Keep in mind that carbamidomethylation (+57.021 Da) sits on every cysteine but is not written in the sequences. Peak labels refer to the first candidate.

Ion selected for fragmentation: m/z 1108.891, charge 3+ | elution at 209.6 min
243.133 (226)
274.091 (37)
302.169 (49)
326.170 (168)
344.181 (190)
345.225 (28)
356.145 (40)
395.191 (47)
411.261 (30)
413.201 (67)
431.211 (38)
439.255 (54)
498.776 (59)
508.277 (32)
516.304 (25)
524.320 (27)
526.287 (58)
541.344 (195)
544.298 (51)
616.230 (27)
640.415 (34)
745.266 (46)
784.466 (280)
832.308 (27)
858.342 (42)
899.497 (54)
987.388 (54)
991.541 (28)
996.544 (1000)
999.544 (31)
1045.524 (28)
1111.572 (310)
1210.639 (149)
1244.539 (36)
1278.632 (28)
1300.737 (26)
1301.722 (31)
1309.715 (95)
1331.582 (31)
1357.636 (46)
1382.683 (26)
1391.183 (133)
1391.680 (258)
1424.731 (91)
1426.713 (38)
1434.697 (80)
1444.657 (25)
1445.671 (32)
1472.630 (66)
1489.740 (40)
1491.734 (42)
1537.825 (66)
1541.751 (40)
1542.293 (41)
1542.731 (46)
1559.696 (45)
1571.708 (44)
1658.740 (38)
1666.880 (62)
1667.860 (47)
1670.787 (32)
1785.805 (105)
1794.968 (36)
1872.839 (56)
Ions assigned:
y(3) +GLR 345.225
y(5) +PV 541.344
y(6) +V 640.415
y(8) +GS 784.466
y(9) +D 899.497
y(10) +P 996.544
y(10)++ 498.776
y(11) +D 1111.572
y(12) +V 1210.639
y(13) +V 1309.715
y(14) +D 1424.731
y(15) +L 1537.825
y(16) +E 1666.880
y(17) +K 1794.968
y(25)++ 1391.183
y(26)++ +S 1434.697
y(28)++ +TL 1541.751
b(2) +LE 243.133
b(3) +T 344.181
b(5) +LS 544.298
y(5)-NH3 524.320
y(25)-NH3++ 1382.683
b(3)-H2O 326.170
b(4)-H2O 439.255
b(5)-H2O 526.287
a(5) 516.304
int. TLS 302.169
int. PEE 356.145
int. ETLS 431.211
int. PEEME 616.230
int. PEEMEE 745.266
y(25)++ 13C 1391.680
Proposed sequence: LETLSPEEMEELEKELDVVDPDGSVPVGLR
Confidence in the match: 0.99
Mods: none; Formula: C143H234N34O54S; Share of listed intensity explained: 75%; Backbone bonds with an ion: 17 of 29; Species: Homo sapiens

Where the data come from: The sample was prepared from Homo sapiens. Acquired with HCD fragmentation.